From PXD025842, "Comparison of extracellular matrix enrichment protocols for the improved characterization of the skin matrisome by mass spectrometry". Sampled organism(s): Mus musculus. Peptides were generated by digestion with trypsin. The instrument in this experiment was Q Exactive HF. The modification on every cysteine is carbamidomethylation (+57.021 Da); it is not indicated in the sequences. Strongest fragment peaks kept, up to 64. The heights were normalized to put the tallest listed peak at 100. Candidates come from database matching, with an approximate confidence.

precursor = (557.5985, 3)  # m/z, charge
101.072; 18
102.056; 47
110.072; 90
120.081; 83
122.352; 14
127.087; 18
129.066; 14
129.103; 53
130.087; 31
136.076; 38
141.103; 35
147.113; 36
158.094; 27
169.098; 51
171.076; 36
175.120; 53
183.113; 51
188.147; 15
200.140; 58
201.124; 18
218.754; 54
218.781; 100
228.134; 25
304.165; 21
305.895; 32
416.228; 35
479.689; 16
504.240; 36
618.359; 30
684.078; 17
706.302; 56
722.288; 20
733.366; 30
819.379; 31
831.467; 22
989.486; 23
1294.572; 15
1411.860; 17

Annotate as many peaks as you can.
y1+: 175.120
y2+: 304.165
y4+: 504.240
y6+: 706.302
y7+: 819.379
y9+: 989.486
b2+: 228.134
y1-NH3+: 158.094
b7-NH3+: 722.288
a1+: 101.072
a2+: 200.140
immonium E: 102.056
immonium H: 110.072

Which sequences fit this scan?
QVEGMHGLISDAEER (prob. 99%)

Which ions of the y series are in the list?
y1, y2, y4, y6, y7 and y9.

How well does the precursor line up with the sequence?
The calculated m/z equals 557.5983; accordingly, the error equals +0.4 ppm.

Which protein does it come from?
Keratin, type II cytoskeletal 1b (Krt77, Q6IFZ6), residues 405 to 419.